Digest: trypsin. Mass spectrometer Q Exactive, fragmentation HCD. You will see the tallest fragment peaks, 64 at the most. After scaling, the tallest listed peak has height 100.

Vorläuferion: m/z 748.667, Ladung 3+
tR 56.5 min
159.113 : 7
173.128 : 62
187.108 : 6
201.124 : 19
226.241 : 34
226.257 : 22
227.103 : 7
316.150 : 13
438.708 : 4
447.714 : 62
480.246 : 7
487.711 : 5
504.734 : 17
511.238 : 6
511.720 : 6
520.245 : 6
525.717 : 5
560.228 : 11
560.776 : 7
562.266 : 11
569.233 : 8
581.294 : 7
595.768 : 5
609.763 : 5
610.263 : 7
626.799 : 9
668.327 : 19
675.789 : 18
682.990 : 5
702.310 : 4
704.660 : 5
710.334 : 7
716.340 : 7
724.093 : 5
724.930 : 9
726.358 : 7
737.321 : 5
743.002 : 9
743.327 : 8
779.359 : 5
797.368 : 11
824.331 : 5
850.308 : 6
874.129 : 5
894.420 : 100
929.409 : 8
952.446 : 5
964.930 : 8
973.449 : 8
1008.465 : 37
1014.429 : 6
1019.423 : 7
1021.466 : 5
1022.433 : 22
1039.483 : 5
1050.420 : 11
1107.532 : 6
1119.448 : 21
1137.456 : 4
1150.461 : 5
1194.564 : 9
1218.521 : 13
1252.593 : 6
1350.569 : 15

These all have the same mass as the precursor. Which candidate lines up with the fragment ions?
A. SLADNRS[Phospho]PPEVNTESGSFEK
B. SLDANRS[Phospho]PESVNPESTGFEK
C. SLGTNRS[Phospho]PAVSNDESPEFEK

SLDANRS[Phospho]PESVNPESTGFEK, candidate B. Ion matches (b and y): 4 for A, 22 for B and 2 for C.

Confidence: 0.99
Labelled peaks:
m/z 894.420: y8
m/z 173.128: a2
m/z 447.714: y8^2
m/z 1008.465: y9
m/z 1022.433: y18^2
m/z 1119.448: b10-18
m/z 201.124: b2
m/z 668.327: y6
m/z 675.789: b12^2
m/z 504.734: y9^2
m/z 1350.569: b12
m/z 316.150: b3
m/z 1218.521: b11-18
m/z 797.368: y7
m/z 1050.420: b9
m/z 560.228: b10-18^2
m/z 1194.564: y11
m/z 626.799: b12-98^2
m/z 569.233: b10^2
m/z 973.449: y18-98^2
m/z 929.409: y16^2
m/z 964.930: y17^2
m/z 726.358: b7-98
m/z 227.103: internal PE
m/z 480.246: y4
m/z 581.294: y5
m/z 159.113: internal SV-28
m/z 1107.532: y10
m/z 187.108: internal SV
m/z 520.245: b10-98^2
m/z 1252.593: b12-98
m/z 1039.483: b10-98
m/z 525.717: b9^2
m/z 609.763: b11-18^2
m/z 952.446: b9-98
m/z 779.359: y7-18
m/z 824.331: b7
m/z 1137.456: b10
m/z 438.708: y8-18^2